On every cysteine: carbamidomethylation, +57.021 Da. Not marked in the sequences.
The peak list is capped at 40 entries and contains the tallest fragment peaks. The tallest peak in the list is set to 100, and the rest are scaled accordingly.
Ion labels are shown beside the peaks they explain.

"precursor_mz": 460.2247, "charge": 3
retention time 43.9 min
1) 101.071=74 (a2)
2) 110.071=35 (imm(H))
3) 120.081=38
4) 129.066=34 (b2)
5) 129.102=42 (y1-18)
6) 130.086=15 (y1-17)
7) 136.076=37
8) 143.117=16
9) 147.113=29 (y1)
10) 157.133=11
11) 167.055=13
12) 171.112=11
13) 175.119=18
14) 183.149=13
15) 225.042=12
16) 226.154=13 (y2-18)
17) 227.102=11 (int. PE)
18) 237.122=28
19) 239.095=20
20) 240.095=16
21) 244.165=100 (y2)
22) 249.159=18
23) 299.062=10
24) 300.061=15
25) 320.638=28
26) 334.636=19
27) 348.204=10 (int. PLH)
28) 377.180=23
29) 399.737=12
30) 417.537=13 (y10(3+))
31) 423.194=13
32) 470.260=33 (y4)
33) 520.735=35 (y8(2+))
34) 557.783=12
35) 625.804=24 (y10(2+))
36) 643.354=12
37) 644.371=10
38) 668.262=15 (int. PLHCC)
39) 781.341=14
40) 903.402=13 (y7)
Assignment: GAPLHCCLPEPK, 99%
PTMs: only the fixed ones | Chemical formula: C59H95N17O17S2 | Monoisotopic mass: 1377.6533 Da | Mass error: -0.8 ppm | Explained intensity: 54% | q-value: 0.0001 | Residues the ladder does not order: G1-A2, P3-L4, C6-L8, P9-E10

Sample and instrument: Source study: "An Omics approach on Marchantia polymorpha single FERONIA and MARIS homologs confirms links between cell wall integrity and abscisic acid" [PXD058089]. Sample species: Marchantia polymorpha. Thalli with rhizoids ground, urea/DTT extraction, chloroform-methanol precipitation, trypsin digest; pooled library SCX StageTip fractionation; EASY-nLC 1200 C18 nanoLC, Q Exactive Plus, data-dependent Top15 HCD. Conditions of this sample: run type: fraction series; material: thallus with rhizoids; pooled conditions: Tak-1, Tak-2, Mpfer-1, Mpmri-1; extract: strong cation exchange fractionation; fraction: SCX fraction 8. Digestion enzyme: trypsin. Spectra were acquired by HCD fragmentation; the instrument was Q Exactive Plus.